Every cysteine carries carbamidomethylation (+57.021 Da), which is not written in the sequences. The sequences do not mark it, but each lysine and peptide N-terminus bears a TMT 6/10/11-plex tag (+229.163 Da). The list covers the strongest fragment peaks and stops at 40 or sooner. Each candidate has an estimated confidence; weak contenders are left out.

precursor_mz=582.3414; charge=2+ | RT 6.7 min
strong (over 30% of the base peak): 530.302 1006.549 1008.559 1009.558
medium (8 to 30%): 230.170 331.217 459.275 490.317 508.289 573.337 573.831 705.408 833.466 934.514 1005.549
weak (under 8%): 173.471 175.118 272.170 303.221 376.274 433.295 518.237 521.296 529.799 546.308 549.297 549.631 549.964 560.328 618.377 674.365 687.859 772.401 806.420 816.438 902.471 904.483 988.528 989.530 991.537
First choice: TQSQGGK
Est. probability: 0.99
PTMs: only the fixed ones | Calculated mass: 1162.6712 Da | Intensity explained: 28% | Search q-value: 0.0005 | Protein match: Pentafunctional AROM polypeptide (CTHT_0008860, G0S061) | Precursor neutral mass: 1162.668 Da | Residues whose order the peaks leave open: none
Marked peaks: 376.274 -> y1; 433.295 -> y2; 490.317 -> y3; 618.377 -> y4; 705.408 -> y5; 833.466 -> y6; 331.217 -> b1; 459.275 -> b2; 546.308 -> b3; 674.365 -> b4; 816.438 -> y6-NH3; 303.221 -> a1; 573.337 -> parent-H2O++; 573.831 -> parent-NH3++; 230.170 -> whole tag

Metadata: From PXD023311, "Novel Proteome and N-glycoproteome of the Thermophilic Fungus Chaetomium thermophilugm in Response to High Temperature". The specimen is from Thermochaetoides thermophila. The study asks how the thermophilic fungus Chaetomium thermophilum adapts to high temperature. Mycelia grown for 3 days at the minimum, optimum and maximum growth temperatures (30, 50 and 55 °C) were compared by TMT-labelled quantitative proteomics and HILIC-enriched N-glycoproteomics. Sample conditions: strain: CGMCC 3.17990; material: mycelium; medium: CCM medium; time: 3 days growth; temperature: 30, 50 and 55 °C mixed in one TMT set; fraction: 5. For digestion, trypsin was used. Spectra were recorded on Q Exactive Plus using HCD fragmentation.